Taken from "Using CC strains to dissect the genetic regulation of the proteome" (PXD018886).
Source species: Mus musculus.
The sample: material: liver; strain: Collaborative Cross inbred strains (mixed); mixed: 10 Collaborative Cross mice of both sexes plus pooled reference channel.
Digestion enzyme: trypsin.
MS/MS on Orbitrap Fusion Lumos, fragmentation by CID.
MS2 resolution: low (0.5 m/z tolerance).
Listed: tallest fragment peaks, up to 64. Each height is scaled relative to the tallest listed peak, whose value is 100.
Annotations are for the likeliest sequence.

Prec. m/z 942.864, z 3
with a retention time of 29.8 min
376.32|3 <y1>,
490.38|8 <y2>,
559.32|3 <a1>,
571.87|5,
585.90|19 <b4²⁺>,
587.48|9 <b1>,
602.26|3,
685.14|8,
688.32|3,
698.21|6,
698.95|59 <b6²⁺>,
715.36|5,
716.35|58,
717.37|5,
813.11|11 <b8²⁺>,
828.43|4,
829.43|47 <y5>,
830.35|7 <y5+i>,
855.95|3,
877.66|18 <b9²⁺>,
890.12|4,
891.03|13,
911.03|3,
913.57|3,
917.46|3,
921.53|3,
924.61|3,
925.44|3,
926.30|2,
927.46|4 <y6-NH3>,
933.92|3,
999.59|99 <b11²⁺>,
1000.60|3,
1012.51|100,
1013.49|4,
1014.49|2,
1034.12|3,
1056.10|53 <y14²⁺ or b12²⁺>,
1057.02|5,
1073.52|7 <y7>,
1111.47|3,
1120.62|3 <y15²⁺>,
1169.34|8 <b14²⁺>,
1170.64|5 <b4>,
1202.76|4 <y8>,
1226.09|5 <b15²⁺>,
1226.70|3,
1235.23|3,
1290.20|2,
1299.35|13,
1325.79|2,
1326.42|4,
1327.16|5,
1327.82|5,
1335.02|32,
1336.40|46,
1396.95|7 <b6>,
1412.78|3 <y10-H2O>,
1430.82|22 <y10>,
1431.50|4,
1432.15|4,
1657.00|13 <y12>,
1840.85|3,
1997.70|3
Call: (tmt)-K(tmt)EPK(tmt)PEPMEEDLPENK(tmt)
Match probability: 0.99
Molecular formula: C114[13C]16H212N24[15N]4O38S; Explained intensity: 52%; Protein match: Stress-induced-phosphoprotein 1 (Stip1, Q60864); Taxon: Mus musculus